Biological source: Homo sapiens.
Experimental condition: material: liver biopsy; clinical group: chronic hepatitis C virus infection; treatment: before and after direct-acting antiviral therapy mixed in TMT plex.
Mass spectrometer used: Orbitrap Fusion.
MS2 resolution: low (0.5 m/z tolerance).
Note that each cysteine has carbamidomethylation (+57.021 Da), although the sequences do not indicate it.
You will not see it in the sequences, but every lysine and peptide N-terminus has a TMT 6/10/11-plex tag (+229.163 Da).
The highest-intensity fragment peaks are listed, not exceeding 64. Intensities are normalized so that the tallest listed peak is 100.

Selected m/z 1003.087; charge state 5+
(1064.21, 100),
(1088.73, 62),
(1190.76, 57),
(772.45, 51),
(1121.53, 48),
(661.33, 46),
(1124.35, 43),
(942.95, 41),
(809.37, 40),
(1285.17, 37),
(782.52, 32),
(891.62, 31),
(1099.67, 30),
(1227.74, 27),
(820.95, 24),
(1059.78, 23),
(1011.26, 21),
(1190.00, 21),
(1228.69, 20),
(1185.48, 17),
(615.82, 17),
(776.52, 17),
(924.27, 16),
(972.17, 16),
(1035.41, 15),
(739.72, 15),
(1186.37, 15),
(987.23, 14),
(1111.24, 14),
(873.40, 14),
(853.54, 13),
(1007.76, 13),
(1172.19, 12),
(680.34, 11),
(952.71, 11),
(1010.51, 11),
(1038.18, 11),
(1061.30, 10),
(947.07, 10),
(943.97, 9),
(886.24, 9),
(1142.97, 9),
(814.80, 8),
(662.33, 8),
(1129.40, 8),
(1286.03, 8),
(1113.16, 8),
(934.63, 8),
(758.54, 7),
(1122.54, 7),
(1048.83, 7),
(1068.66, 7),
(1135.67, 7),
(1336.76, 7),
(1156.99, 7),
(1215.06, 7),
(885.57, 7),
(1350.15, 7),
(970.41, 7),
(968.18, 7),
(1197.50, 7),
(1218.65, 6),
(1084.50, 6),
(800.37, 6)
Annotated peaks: 661.33 (y4); 662.33 (y4 isotope); 758.54 (y5-H2O); 772.45 (b10++); 776.52 (y5); 809.37 (y10++); 820.95 (b11++); 873.40 (y6); 885.57 (b12++); 924.27 (y18+++); 942.95 (b13++); 1007.76 (b14++); 1121.53 (b16++); 1129.40 (b8 or y13++); 1156.99 (y24+++); 1227.74 (b18++); 1285.17 (b19++); 1336.76 (y18-H3PO4++)
Rank 1: NEGNLENEGKPEDEVEPDDEGKS[Phospho]DEEEKPDVEGK, confident
Chemical formula: C193[13C]20H338N46[15N]5O84P; Calculated mass: 5010.4005 Da; Cleavages seen: 12 of 33; From protein: Transcription elongation factor A protein-like 3 (TCEAL3, Q969E4); Protein's organism: Homo sapiens; Measured neutral mass: 5010.399 Da